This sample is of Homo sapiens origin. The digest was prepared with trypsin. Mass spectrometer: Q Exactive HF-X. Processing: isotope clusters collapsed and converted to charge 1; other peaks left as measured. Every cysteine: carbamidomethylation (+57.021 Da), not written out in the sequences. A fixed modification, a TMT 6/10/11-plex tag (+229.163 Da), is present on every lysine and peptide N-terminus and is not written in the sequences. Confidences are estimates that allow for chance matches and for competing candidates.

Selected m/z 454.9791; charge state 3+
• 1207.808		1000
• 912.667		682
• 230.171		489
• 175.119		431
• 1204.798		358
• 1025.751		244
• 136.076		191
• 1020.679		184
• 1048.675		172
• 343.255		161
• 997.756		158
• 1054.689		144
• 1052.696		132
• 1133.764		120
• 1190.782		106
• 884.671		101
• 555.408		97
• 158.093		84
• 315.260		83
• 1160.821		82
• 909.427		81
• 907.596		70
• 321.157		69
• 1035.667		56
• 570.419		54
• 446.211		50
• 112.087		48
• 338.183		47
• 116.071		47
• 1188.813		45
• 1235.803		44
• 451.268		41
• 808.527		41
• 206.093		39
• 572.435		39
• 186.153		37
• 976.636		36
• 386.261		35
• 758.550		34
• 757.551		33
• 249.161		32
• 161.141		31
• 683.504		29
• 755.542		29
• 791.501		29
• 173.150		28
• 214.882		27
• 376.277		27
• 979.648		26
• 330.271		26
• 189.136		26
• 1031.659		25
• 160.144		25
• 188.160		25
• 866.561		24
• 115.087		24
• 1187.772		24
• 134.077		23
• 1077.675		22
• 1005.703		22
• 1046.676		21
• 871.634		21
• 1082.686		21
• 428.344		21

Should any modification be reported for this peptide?
No modification to report.

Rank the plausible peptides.
LLVKLYR
ID confidence: fairly confident
Close rivals: LIVKIYR (doubtful)
The I/L forms fit the peaks equally well.

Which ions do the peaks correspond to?
112.09 -> immonium R-NH3, 136.08 -> immonium Y, 158.09 -> y1-NH3, 175.12 -> y1, 230.17 -> intact tag, 315.26 -> a1, 321.16 -> y2-NH3, 338.18 -> y2, 343.26 -> b1, 428.34 -> a2, 451.27 -> y3, 555.41 -> b3, 570.42 -> internal LVK, 683.50 -> internal LVKL, 791.50 -> y4-NH3, 808.53 -> y4, 884.67 -> a4, 907.60 -> y5, 912.67 -> b4, 997.76 -> a5, 1020.68 -> y6, 1025.75 -> b5, 1160.82 -> a6, 1188.81 -> b6

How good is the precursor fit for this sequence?
The mass error is -0.7 ppm, as the calculated m/z is 454.9794.

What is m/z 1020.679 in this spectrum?
m/z 1020.679 corresponds to y6, i.e. the last 6 residues (LVKLYR), charge 1+.